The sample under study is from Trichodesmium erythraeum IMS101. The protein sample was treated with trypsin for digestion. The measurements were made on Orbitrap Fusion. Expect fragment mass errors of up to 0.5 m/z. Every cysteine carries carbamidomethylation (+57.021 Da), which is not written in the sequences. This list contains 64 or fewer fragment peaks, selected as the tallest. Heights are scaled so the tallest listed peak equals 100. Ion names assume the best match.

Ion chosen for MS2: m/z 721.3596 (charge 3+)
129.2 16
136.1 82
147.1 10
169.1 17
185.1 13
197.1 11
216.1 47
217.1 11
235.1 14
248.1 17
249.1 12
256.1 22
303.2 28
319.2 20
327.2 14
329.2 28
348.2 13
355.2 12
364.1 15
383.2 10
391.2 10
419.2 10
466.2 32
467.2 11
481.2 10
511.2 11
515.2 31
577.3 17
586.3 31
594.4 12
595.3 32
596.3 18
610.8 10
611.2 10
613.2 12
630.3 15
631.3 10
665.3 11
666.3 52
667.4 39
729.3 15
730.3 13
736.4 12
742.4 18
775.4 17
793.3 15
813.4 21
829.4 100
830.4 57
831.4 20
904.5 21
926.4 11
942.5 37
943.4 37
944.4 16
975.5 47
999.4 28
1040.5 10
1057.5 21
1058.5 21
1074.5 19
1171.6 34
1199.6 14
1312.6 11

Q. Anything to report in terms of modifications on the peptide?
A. No reportable modification.

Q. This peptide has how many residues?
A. 18 amino acid residues.

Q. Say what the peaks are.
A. 147.1 [y1] | 248.1 [y2] | 319.2 [y3] | 466.2 [y4] | 595.3 [y5] | 666.3 [y6] | 829.4 [y7] | 942.5 [y8] | 216.1 [b2] | 329.2 [b3] | 943.4 [b8] | 1057.5 [b9] | 577.3 [y5-H2O] | 926.4 [b8-NH3] | 1040.5 [b9-NH3] | 775.4 [b13-H2O(2+)] | 999.4 [b17-H2O(2+)] | 610.8 [b10(2+) or y10(2+)] | 136.1 [immonium Y] | 467.2 [y4 iso1] | 830.4 [y7 iso1] | 944.4 [b8 iso1]

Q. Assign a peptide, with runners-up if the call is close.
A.
1) TNIVKEEENYLYAEFATK [99%]

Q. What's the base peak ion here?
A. The ion y7 accounts for m/z 829.4: the last 7 residues (YAEFATK), charge 1+.